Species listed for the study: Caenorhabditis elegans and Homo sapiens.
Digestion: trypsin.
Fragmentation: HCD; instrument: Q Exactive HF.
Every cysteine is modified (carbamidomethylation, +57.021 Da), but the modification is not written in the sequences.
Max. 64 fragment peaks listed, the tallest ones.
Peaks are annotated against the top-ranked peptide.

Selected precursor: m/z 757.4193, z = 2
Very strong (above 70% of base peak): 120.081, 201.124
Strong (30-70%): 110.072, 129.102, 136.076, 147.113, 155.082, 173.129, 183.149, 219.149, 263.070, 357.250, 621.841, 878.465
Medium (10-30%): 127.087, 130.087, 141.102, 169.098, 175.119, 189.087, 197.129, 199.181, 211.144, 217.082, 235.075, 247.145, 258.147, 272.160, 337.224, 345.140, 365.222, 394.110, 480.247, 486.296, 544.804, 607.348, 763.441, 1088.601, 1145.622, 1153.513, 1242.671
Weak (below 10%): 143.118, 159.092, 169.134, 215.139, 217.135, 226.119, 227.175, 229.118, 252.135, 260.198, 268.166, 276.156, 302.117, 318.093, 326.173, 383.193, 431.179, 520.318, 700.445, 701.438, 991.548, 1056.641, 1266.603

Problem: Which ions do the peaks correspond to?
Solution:
mz,ion
147.113,y1
260.198,y2
357.250,y3
520.318,y4
607.348,y5
763.441,y7
878.465,y8
991.548,y9
1088.601,y10
544.804,y10 2+
1145.622,y11
1242.671,y12
621.841,y12 2+
201.124,b2
272.160,b3
129.102,y1-H2O
130.087,y1-NH3
173.129,a2
127.087,internal-PG-CO
141.102,internal-AP-CO
155.082,internal-PG
169.098,internal-AP
183.149,internal-PI-CO
211.144,internal-PI
226.119,internal-APG
229.118,internal-ID
252.135,internal-PGP
268.166,internal-GPI
326.173,internal-PID
365.222,internal-PGPI
383.193,internal-GPID
480.247,internal-PGPID
136.076,Y immonium

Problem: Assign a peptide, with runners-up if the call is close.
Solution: SLAPGPIDGVSYPLK - 99%

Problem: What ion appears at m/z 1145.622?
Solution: The peak at m/z 1145.622 comes from y11, that is, the last 11 residues (GPIDGVSYPLK), charge 1+.

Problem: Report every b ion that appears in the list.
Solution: b2 and b3.

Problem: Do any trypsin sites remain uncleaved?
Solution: Zero missed sites.